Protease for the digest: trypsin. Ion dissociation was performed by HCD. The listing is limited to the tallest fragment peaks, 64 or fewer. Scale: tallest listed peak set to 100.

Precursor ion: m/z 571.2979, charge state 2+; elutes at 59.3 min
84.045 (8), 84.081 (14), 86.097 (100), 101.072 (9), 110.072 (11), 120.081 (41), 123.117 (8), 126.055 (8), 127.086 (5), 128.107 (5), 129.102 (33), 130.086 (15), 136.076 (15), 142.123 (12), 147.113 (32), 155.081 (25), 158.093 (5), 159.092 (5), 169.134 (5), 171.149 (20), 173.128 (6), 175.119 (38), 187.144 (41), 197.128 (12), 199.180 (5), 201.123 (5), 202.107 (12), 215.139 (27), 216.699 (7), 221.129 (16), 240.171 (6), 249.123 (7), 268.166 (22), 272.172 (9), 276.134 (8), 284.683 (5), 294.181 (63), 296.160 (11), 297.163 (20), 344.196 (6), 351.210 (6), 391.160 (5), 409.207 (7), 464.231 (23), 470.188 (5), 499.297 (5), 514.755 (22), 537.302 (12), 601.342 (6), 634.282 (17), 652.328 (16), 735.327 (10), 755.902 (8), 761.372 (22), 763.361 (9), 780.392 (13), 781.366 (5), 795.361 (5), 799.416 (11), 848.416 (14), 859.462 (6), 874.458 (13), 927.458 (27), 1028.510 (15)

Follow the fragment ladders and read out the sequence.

The neutral mass of the precursor (m/z 571.2979, 2+) is 1140.581 Da.

y ladder, starting at 19.018 for water plus a proton, read from the C-terminus:
y1 147.113: +128.095 = K
y2 294.181: +147.068 = F
y3 409.207: +115.026 = D
y4 537.302: +128.095 = K
y5 652.328: +115.026 = D
y6 780.392: +128.064 = Q
y7 927.458: +147.066 = F
y8 1028.510: +101.052 = T
Mass difference, last y ion to MH+: 113.08 = L/I

The b-ion series, read from the N-terminus, with a start of 1.007 (one proton):
b2 215.139: +214.132 = a gap that may be L/I + T (this step gives no order)
b? 848.416: +633.277 = a gap of unknown composition
What is left from the last b ion to MH+ less water: 275.16 = a gap that may be F + K (this step gives no order)

Record: peptide ITFQDKDFK, matched; mass 1140.582 Da, calculated. Caveat: nothing in these steps tells L from I.

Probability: 99%
Peak labels: {"147.113": "y1", "294.181": "y2", "409.207": "y3", "537.302": "y4", "652.328": "y5", "780.392": "y6", "927.458": "y7", "464.231": "y7²⁺", "1028.510": "y8", "514.755": "y8²⁺", "215.139": "b2", "848.416": "b7", "129.102": "y1-H2O", "130.086": "y1-NH3", "763.361": "y6-NH3", "197.128": "b2-H2O", "344.196": "b3-H2O", "187.144": "a2", "221.129": "int(TF-CO)", "249.123": "int(TF)", "276.134": "int(FQ)", "391.160": "int(FQD)", "84.045": "immonium Q-NH3", "84.081": "immonium K-NH3", "86.097": "immonium L/I", "101.072": "immonium Q", "120.081": "immonium F"}